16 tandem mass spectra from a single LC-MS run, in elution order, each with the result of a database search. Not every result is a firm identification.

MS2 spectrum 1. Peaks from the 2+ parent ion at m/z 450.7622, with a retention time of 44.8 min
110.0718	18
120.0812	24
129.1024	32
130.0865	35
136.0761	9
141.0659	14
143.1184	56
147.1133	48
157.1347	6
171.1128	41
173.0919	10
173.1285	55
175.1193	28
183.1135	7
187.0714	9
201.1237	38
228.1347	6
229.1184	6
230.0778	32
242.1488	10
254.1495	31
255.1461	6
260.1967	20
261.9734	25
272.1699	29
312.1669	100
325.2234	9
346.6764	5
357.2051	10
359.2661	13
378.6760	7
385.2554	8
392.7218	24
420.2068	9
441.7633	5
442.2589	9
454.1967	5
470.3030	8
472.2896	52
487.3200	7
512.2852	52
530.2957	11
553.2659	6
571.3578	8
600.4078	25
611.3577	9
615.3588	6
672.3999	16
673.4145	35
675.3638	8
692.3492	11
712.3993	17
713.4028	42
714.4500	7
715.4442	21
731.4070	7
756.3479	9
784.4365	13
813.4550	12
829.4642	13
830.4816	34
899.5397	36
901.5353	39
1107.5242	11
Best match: AN[+0.9840]NLQVIK
Reliability: strong
Modifications: deamidation on N2; Precursor mass error: +2.5 ppm; Intensity explained: 16%; Species: Drosophila melanogaster; Order not fixed by the main ion series: A1-N2
Fragment matches: 147.1133 [y1]; 260.1967 [y2]; 359.2661 [y3]; 487.3200 [y4]; 600.4078 [y5]; 714.4500 [y6]; 187.0714 [b2]; 129.1024 [y1-H2O]; 130.0865 [y1-NH3]; 470.3030 [y4-NH3]

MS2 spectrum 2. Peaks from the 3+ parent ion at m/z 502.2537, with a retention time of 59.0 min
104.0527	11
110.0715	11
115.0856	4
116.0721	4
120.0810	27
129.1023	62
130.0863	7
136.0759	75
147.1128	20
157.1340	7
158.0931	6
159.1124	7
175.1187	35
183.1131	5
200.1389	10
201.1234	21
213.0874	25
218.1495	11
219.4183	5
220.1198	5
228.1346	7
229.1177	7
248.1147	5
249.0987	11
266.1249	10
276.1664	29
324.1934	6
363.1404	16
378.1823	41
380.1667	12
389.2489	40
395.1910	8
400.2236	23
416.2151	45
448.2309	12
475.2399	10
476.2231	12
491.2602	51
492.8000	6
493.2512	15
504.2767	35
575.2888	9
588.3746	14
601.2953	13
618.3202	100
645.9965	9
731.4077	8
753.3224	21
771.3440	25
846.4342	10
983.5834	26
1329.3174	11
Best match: QHNIYDINDLTR as its M+3 isotope
Reliability: very strong
Modifications: none; Intensity explained: 54%; Order not fixed by the main ion series: Q1-H2
Fragment matches: 175.1187 [y1]; 276.1664 [y2]; 389.2489 [y3]; 504.2767 [y4]; 618.3202 [y5]; 731.4077 [y6]; 846.4342 [y7]; 266.1249 [b2]; 380.1667 [b3]; 493.2512 [b4]; 771.3440 [b6]; 158.0931 [y1-NH3]; 601.2953 [y5-NH3]; 248.1147 [b2-H2O]; 249.0987 [b2-NH3]; 363.1404 [b3-NH3]; 475.2399 [b4-H2O]; 476.2231 [b4-NH3]; 753.3224 [b6-H2O]; 200.1389 [int. NI-CO]; 201.1234 [int. DI-CO]; 228.1346 [int. NI]; 229.1177 [int. DI]; 110.0715 [immonium H]; 136.0759 [immonium Y]

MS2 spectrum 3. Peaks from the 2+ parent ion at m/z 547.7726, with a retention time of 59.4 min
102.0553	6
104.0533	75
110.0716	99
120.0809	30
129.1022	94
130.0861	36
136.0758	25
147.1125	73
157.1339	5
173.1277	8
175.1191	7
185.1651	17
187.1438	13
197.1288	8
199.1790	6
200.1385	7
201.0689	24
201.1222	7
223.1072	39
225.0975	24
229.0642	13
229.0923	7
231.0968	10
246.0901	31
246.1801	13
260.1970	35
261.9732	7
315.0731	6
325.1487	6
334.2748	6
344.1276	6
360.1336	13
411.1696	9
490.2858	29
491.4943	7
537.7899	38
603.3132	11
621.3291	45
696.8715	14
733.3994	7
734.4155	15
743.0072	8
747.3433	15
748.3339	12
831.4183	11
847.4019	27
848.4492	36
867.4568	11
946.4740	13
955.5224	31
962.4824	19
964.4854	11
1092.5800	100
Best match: MNNLMTELK as its M+1 isotope
Reliability: very strong
Modifications: none; Intensity explained: 44%; Species: Drosophila melanogaster; Order not fixed by the main ion series: T6-E7
Fragment matches: 147.1125 [y1]; 260.1970 [y2]; 490.2858 [y4]; 621.3291 [y5]; 734.4155 [y6]; 848.4492 [y7]; 962.4824 [y8]; 246.0901 [b2]; 360.1336 [b3]; 129.1022 [y1-H2O]; 130.0861 [y1-NH3]; 603.3132 [y5-H2O]; 831.4183 [y7-NH3]; 229.0642 [b2-NH3]; 102.0553 [immonium E]; 104.0533 [immonium M]

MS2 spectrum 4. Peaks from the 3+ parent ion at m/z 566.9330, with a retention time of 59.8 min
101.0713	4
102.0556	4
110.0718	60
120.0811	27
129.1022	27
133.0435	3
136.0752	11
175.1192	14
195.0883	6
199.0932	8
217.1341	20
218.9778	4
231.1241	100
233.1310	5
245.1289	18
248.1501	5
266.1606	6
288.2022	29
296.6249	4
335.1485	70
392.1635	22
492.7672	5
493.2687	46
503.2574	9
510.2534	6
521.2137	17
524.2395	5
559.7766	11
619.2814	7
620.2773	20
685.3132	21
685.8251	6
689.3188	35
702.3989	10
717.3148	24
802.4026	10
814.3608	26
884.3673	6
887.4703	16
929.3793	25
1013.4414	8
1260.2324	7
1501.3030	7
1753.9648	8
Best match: KHPFM[+15.9949]IN[+0.9840]GHVADC[+57.0215]R
Reliability: moderate
Fragment matches: 175.1192 [y1]; 335.1485 [y2]; 521.2137 [y4]; 620.2773 [y5]; 814.3608 [y7]; 929.3793 [y8]; 717.3148 [y12^2+]; 266.1606 [b2]; 685.3132 [y12-CH4SO^2+]; 248.1501 [b2-H2O]; 392.1635 [int. PFM[+15.9949]]; 110.0718 [immonium H]; 120.0811 [immonium F]; 133.0435 [immonium C(cam)]

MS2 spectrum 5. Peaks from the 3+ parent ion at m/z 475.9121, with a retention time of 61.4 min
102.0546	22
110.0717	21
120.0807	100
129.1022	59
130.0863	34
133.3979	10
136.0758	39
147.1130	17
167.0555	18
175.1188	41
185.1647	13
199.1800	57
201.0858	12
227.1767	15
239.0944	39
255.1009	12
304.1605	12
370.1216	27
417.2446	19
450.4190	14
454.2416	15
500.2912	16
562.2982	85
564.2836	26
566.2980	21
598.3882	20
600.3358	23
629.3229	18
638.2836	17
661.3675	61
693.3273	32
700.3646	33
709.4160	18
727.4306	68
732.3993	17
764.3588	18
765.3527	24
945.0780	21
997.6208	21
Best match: RYLEVAEM[+15.9949]LER as its M+1 isotope
Reliability: very strong
Modifications: oxidation on M8; Intensity explained: 39%; Species: Drosophila melanogaster; Order not fixed by the main ion series: R1-E4
Fragment matches: 175.1188 [y1]; 304.1605 [y2]; 417.2446 [y3]; 564.2836 [y4]; 693.3273 [y5]; 764.3588 [y6]; 562.2982 [b4]; 661.3675 [b5]; 732.3993 [b6]; 629.3229 [y5-CH4SO]; 700.3646 [y6-CH4SO]; 454.2416 [parent-CH4SO^3+]; 102.0546 [immonium E]; 136.0758 [immonium Y]

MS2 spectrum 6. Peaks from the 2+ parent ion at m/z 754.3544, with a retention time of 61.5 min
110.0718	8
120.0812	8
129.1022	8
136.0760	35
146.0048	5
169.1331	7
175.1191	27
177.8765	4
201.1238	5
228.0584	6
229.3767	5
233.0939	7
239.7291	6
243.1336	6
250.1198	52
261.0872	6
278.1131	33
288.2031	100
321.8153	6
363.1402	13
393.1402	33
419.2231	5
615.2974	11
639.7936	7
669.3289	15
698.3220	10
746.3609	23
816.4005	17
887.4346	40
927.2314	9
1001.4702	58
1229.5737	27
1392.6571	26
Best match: NYDLNAFHEDLR as its M+1 isotope
Reliability: very strong
Modifications: none; Intensity explained: 79%; Species: Drosophila melanogaster; Order not fixed by the main ion series: H8-D10
Fragment matches: 175.1191 [y1]; 288.2031 [y2]; 669.3289 [y5]; 816.4005 [y6]; 887.4346 [y7]; 1001.4702 [y8]; 1229.5737 [y10]; 615.2974 [y10^2+]; 1392.6571 [y11]; 278.1131 [b2]; 393.1402 [b3]; 261.0872 [b2-NH3]; 250.1198 [a2]; 110.0718 [immonium H]; 120.0812 [immonium F]; 136.0760 [immonium Y]

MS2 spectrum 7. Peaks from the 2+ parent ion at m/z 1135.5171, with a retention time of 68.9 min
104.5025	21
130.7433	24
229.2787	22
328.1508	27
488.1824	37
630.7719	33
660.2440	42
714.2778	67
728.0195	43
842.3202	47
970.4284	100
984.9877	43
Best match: IDANPC[+57.0215]C[+57.0215]IEILKQPEC[+57.0215]PDP as its M+1 isotope
Reliability: moderate
Could also be: IDAN[+0.9840]PC[+57.0215]C[+57.0215]IEILKQPEC[+57.0215]PDP, very weak
A deamidated peptide is hard to tell from a heavier isotope of the unmodified one.
Species: Drosophila melanogaster
Fragment matches for the first candidate: 328.1508 [y3]; 488.1824 [y4]; 714.2778 [y6]; 970.4284 [y8]; 660.2440 [int. PC[+57.0215]C[+57.0215]IE]

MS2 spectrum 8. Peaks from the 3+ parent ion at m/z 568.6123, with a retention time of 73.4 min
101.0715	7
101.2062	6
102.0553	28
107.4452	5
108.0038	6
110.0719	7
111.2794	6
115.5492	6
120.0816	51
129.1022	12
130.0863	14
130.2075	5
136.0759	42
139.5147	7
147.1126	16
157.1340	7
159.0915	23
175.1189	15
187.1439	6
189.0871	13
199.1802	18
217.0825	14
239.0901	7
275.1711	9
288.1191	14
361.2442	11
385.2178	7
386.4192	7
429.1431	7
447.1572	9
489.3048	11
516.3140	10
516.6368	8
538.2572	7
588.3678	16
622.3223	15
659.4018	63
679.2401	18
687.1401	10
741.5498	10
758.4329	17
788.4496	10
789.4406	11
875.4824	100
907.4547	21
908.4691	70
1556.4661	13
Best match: ESTM[+15.9949]SYISEAVQTLK as its M+1 isotope
Reliability: very strong
Modifications: oxidation on M4; Intensity explained: 48%; Species: Drosophila melanogaster; Order not fixed by the main ion series: E1-S2, T3-I7, T13-L14
Fragment matches: 147.1126 [y1]; 361.2442 [y3]; 489.3048 [y4]; 588.3678 [y5]; 659.4018 [y6]; 788.4496 [y7]; 875.4824 [y8]; 217.0825 [b2]; 129.1022 [y1-H2O]; 130.0863 [y1-NH3]; 447.1572 [b4-H2O]; 102.0553 [a1]; 189.0871 [a2]; 288.1191 [int. SEA]; 101.0715 [immonium Q]; 136.0759 [immonium Y]

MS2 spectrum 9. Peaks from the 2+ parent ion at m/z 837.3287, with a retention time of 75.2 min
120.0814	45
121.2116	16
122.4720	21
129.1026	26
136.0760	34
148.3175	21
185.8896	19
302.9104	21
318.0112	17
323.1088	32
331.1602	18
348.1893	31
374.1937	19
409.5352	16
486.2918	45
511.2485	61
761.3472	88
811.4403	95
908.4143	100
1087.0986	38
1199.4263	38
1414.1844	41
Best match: N[+0.9840]DC[+57.0215]M[+15.9949]DLFSYYNSK
Reliability: moderate
Could also be: NDC[+57.0215]M[+15.9949]DLFSYYNSK as its M+1 isotope, very weak
A deamidated peptide is hard to tell from a heavier isotope of the unmodified one.
Species: Drosophila melanogaster
Fragment matches for the first candidate: 348.1893 [y3]; 511.2485 [y4]; 761.3472 [y6]; 908.4143 [y7]; 129.1026 [y1-H2O]; 331.1602 [y3-NH3]; 120.0814 [immonium F]; 136.0760 [immonium Y]

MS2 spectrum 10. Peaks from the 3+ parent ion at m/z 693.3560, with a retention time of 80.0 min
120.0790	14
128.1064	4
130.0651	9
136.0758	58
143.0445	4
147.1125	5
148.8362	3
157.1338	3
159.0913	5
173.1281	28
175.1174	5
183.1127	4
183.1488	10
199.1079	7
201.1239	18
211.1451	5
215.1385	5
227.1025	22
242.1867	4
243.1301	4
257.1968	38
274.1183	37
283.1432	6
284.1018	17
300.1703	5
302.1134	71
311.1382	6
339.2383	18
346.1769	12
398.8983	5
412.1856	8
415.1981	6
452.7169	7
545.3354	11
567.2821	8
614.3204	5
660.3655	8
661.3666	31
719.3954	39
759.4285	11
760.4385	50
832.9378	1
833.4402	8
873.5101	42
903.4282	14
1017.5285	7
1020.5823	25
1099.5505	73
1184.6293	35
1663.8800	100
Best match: DWLPEPLKPVPWQSETR
Reliability: strong
Modifications: none; Precursor mass error: -8.2 ppm; Intensity explained: 48%; Species: Drosophila melanogaster; Order not fixed by the main ion series: D1-W2, P4-E5, P6-L7, P9-V10, P11-T16
Fragment matches: 175.1174 [y1]; 903.4282 [y7]; 1099.5505 [y9]; 614.3204 [y10^2+]; 719.3954 [y12^2+]; 1663.8800 [y14]; 302.1134 [b2]; 415.1981 [b3]; 284.1018 [b2-H2O]; 274.1183 [a2]; 183.1488 [int. LP-CO]; 199.1079 [int. PE-CO]; 211.1451 [int. LP]; 227.1025 [int. PE]; 242.1867 [int. LK]; 300.1703 [int. WL]; 339.2383 [int. PLK]; 159.0913 [immonium W]

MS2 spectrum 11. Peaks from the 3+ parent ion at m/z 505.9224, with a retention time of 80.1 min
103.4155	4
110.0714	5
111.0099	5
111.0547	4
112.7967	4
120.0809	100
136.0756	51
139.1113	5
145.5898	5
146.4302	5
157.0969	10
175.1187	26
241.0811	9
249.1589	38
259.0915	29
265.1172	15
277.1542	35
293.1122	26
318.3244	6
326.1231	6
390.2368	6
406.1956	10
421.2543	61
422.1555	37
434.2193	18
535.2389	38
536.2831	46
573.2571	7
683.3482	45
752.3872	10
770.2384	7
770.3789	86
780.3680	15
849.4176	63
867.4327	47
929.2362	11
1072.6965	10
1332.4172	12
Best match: IYEEIPSFDFVR as its M+1 isotope
Reliability: very strong
Modifications: none; Intensity explained: 85%; Species: Drosophila melanogaster; Order not fixed by the main ion series: I1-Y2, F10-V11
Fragment matches: 175.1187 [y1]; 421.2543 [y3]; 536.2831 [y4]; 683.3482 [y5]; 770.3789 [y6]; 867.4327 [y7]; 434.2193 [y7^2+]; 277.1542 [b2]; 406.1956 [b3]; 535.2389 [b4]; 849.4176 [y7-H2O]; 249.1589 [a2]; 241.0811 [int. EE-H2O]; 259.0915 [int. EE]; 265.1172 [int. YE-CO]; 293.1122 [int. YE]; 422.1555 [int. YEE]; 120.0809 [immonium F]; 136.0756 [immonium Y]

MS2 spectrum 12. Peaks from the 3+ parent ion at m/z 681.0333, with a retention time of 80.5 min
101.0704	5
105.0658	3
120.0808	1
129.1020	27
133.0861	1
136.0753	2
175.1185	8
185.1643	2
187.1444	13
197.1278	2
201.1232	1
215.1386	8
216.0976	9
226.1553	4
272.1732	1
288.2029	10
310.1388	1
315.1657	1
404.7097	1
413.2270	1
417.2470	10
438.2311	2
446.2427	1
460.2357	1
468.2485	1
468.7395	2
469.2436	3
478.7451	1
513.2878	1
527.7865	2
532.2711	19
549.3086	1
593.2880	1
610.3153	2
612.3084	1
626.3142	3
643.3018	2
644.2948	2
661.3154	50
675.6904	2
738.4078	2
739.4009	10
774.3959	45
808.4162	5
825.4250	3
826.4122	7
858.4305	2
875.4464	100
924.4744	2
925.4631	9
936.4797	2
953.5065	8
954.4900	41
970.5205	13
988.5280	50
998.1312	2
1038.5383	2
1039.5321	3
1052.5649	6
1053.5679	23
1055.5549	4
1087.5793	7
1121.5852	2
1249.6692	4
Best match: KPPN[+0.9840]STISQVLTIEDELR
Reliability: strong
Modifications: deamidation on N4; Precursor mass error: +2.0 ppm; Intensity explained: 82%; Species: Drosophila melanogaster; Order not fixed by the main ion series: K1-P2, P3-N4, S5-T6, S8-Q9
Fragment matches: 175.1185 [y1]; 288.2029 [y2]; 417.2470 [y3]; 532.2711 [y4]; 661.3154 [y5]; 774.3959 [y6]; 875.4464 [y7]; 988.5280 [y8]; 226.1553 [b2]; 438.2311 [b4]; 626.3142 [b6]; 739.4009 [b7]; 954.4900 [b9]; 1053.5679 [b10]; 643.3018 [y5-H2O]; 644.2948 [y5-NH3]; 858.4305 [y7-NH3]; 970.5205 [y8-H2O]; 105.0658 [b2-NH3^2+]; 808.4162 [b8-H2O]; 404.7097 [b8-H2O^2+]; 936.4797 [b9-H2O]; 468.7395 [b9-H2O^2+]; 1249.6692 [b12-H2O]; 925.4631 [b17-NH3^2+]; 187.1444 [int. TI-CO]; 197.1278 [int. TI-H2O]; 201.1232 [int. IS]; 215.1386 [int. TI]; 216.0976 [int. SQ]; 310.1388 [int. PPN[+0.9840]]; 315.1657 [int. SQV]; 101.0704 [immonium Q]

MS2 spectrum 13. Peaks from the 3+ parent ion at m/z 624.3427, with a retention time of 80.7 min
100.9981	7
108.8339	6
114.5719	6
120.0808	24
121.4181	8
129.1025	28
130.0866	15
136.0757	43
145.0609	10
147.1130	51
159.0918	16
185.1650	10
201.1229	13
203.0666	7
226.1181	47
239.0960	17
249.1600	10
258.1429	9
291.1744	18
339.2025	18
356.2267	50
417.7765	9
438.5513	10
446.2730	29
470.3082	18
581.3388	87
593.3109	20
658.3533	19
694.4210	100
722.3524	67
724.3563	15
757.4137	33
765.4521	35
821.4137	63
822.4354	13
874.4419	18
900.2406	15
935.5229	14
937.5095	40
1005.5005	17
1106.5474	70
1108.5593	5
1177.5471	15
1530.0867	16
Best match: KINPQLAN[+0.9840]GLVEM[+15.9949]WLK
Reliability: strong
Modifications: deamidation on N8 and oxidation on M13; Precursor mass error: +2.1 ppm; Intensity explained: 68%; Species: Drosophila melanogaster; Order not fixed by the main ion series: K1-N3, P4-Q5, N8-G9, W14-L15
Fragment matches: 147.1130 [y1]; 446.2730 [y3]; 593.3109 [y4]; 722.3524 [y5]; 821.4137 [y6]; 1106.5474 [y9]; 356.2267 [b3]; 581.3388 [b5]; 291.1744 [b5^2+]; 694.4210 [b6]; 765.4521 [b7]; 937.5095 [b9]; 129.1025 [y1-H2O]; 130.0866 [y1-NH3]; 658.3533 [y5-CH4SO]; 339.2025 [b3-NH3]; 226.1181 [int. PQ]; 159.0918 [immonium W]

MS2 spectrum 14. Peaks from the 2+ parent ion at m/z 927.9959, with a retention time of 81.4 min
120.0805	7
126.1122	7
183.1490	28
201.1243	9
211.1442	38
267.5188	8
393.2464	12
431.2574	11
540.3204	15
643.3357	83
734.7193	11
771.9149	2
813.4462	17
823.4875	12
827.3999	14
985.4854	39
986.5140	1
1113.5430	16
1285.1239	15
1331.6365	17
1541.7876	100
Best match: ISLPIFAQGN[+0.9840]GIPDQGVK
Reliability: strong
Modifications: deamidation on N10; Precursor mass error: -6.2 ppm; Intensity explained: 82%; Species: Drosophila melanogaster; Order not fixed by the main ion series: I1-S2, P4-I5, F6-A7, G9-N10, G11-I12, P13-D14, Q15-K18
Fragment matches: 431.2574 [y4]; 643.3357 [y6]; 813.4462 [y8]; 985.4854 [y10]; 1113.5430 [y11]; 1331.6365 [y13]; 1541.7876 [y15]; 201.1243 [b2]; 393.2464 [b4-H2O]; 183.1490 [int. LP-CO]; 211.1442 [int. LP]; 120.0805 [immonium F]

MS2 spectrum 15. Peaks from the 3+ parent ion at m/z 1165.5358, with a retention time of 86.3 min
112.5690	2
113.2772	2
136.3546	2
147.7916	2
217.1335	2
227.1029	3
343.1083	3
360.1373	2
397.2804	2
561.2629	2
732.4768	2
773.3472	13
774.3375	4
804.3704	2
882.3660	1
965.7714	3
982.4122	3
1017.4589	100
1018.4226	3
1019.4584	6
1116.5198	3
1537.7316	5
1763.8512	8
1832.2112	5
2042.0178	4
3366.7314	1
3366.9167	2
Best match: LVELILHMDDDQDPELAAQ[+0.9840]C[+57.0215]AVPFPDQEER
Reliability: weak
Could also be: LVELILHMDDDQDPELAAQC[+57.0215]AVPFPDQEER as its M+1 isotope, very weak
A deamidated peptide is hard to tell from a heavier isotope of the unmodified one.
Fragment matches for the first candidate: 561.2629 [y4]; 773.3472 [y6]; 1017.4589 [y8]; 1116.5198 [y9]; 774.3375 [y13^2+]; 1537.7316 [b13]; 227.1029 [int. PE]

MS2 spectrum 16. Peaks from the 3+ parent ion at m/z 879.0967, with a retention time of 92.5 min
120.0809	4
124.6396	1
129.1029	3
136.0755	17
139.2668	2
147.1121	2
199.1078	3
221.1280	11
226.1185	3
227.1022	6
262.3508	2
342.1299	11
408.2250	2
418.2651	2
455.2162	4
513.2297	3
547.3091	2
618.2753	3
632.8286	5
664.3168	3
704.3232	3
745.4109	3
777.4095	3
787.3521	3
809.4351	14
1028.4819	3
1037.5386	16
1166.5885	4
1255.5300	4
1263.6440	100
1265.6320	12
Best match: TFPQSLYDTYGVPEDLYVESLAK
Reliability: strong
Modifications: none; Precursor mass error: -2.2 ppm; Intensity explained: 80%; Species: Drosophila melanogaster; Order not fixed by the main ion series: T1-V12, D15-L16, Y17-V18, S20-A22
Fragment matches: 147.1121 [y1]; 418.2651 [y4]; 547.3091 [y5]; 809.4351 [y7]; 1037.5386 [y9]; 1166.5885 [y10]; 1263.6440 [y11]; 129.1029 [y1-H2O]; 221.1280 [a2]; 199.1078 [int. PE-CO]; 226.1185 [int. PQ]; 227.1022 [int. PE]; 342.1299 [int. PED]; 618.2753 [int. PEDLY]; 704.3232 [int. PQSLYD]; 120.0809 [immonium F]; 136.0755 [immonium Y]

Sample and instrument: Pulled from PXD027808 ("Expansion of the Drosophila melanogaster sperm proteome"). Source organism: Drosophila melanogaster. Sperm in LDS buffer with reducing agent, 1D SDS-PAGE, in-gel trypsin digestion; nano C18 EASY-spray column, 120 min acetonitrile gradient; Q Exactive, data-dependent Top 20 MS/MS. Sample details: strain: w1118; material: sperm from seminal vesicles; time: 7 days old; medium: cornmeal medium. Proteins were proteolysed with trypsin. MS/MS acquired on Q Exactive.